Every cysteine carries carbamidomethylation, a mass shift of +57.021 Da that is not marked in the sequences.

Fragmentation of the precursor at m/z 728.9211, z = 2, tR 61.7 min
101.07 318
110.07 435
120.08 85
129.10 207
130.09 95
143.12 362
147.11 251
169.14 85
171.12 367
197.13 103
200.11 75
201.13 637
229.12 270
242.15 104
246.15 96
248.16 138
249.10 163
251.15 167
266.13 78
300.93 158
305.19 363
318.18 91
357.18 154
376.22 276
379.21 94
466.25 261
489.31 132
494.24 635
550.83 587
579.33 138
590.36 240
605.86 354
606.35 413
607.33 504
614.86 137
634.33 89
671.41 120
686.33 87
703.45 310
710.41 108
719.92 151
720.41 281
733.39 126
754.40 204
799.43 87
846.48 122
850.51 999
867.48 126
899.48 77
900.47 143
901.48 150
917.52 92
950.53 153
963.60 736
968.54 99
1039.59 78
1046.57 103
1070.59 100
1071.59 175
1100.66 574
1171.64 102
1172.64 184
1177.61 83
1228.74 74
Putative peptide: DIQHLFLTLAGTK, 99%
Modified residues: none; Chemical formula: C67H109N17O19; Calculated mass: 1455.8086 Da; Intensity explained: 75%; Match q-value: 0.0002; Protein match: isochorismate synthase (RAK27_10685, A0AAW9JWX6); Observed mass: 1455.828 Da; Stretches of unproven order: none
Marked peaks:
| m/z | ion |
|---|---|
| 850.51 | y8 |
| 963.60 | y9 |
| 201.13 | a2 |
| 494.24 | b4 |
| 550.83 | y10++ |
| 1100.66 | y10 |
| 607.33 | b5 |
| 110.07 | Imm-H |
| 606.35 | y11-NH3++ |
| 305.19 | y3 |
| 605.86 | y11-H2O++ |
| 101.07 | Imm-Q |
| 703.45 | y7 |
| 720.41 | precursor-NH3++ |
| 376.22 | y4 |
| 229.12 | b2 |
| 466.25 | a4 |
| 147.11 | y1 |
| 590.36 | y6 |
| 129.10 | y1-H2O |
| 754.40 | b6 |
| 251.15 | HL internal |
| 357.18 | b3 |
| 950.53 | b8-H2O |
| 719.92 | precursor-H2O++ |
| 248.16 | y2 |
| 579.33 | a5 |
| 614.86 | y11++ |
| 489.31 | y5 |
| 867.48 | b7 |
| 671.41 | y12++ |
| 968.54 | b8 |
| 130.09 | y1-NH3 |
| 379.21 | IQH internal |
| 120.08 | Imm-F |
| 266.13 | QH internal |
Likely also present: GLAQTVDM(ox)AHEIGIAAAAMEAIVSDKER (4+, m/z 729.13): b2 171.12, b3 242.15, y5 634.33, y6 733.39, y7 846.48, y8 917.52, y9 1046.57, y10 1177.61

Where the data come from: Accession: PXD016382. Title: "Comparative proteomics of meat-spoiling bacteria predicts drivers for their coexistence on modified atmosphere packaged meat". Digestion was done with trypsin. Instrument: Q Exactive HF-X (fragmentation by HCD).